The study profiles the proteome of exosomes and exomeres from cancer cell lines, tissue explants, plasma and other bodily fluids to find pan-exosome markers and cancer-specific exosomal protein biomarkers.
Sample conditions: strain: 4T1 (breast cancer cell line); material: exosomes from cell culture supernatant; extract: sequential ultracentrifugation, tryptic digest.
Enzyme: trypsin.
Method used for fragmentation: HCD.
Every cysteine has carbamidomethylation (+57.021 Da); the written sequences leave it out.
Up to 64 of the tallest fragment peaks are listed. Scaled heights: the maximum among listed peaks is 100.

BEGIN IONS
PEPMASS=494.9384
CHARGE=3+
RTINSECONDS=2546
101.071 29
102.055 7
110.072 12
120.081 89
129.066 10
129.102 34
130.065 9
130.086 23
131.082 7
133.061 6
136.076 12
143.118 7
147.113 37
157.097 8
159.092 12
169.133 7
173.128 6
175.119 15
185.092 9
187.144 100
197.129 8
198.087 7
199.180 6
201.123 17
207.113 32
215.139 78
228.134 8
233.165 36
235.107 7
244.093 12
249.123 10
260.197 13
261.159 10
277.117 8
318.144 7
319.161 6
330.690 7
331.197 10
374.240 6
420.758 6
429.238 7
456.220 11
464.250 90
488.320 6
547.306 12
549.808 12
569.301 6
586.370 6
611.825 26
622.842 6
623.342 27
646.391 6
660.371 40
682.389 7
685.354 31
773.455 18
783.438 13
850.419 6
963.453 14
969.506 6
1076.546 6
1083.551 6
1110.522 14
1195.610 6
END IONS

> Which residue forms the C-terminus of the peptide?
Lysine, written K.

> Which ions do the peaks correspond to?
102.055 is imm. E, 120.081 is imm. F, 129.102 is y1-H2O, 130.086 is y1-NH3, 136.076 is imm. Y, 147.113 is y1, 233.165 is a2, 260.197 is y2, 261.159 is b2, 374.240 is y3, 547.306 is y9++, 611.825 is y10++, 685.354 is y11++

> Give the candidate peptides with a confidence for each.
IFEYDRATLNLK, 99%

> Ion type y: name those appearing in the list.
y1, y2, y3, y9, y10 and y11.

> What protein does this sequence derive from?
Acid sphingomyelinase-like phosphodiesterase 3b (Smpdl3b, P58242, Mus musculus), residues 324 to 335.

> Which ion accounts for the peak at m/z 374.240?
mz=374.240; ion=y3; description=the last 3 residues (NLK), charge 1+

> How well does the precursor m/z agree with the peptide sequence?
Compared with the calculated m/z (494.9366), the error amounts to +3.7 ppm.